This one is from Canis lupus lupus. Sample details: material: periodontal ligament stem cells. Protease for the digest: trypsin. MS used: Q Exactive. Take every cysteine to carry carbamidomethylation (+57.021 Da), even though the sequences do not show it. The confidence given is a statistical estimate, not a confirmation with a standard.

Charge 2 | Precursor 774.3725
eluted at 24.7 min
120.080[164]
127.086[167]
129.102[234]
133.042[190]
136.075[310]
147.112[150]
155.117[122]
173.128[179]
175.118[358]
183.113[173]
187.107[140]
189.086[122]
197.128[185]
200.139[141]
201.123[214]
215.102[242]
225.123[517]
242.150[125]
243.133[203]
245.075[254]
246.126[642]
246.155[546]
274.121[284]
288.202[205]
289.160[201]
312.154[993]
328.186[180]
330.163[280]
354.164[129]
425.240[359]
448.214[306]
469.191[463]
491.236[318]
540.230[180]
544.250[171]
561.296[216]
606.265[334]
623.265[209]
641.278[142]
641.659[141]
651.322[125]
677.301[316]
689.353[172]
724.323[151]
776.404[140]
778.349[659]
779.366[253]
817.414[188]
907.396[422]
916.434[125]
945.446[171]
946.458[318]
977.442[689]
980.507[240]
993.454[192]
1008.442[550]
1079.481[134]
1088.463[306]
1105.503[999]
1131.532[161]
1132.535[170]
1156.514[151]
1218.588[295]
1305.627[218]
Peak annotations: 1105.503 is y9, 312.154 is b3-H2O, 977.442 is y8, 246.155 is y2, 225.123 is b2-H2O, 425.240 is b4-H2O, 175.118 is y1, 448.214 is y4, 1088.463 is y9-NH3, 1218.588 is y10, 330.163 is b3, 1305.627 is y11, 561.296 is y5, 243.133 is b2, 133.042 is Imm-C(cam), 817.414 is y7, 689.353 is y6, 544.250 is y9-H2O^2
Hits: {"[+42.0106]-SLSIQCQQLSDAR": "90%"}
Mods: acetylation on the N-terminus
Chemical formula: C62H106N20O24S
Precursor mass error: -6.8 ppm
Explained intensity: 40%
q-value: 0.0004
Taxon: Canis lupus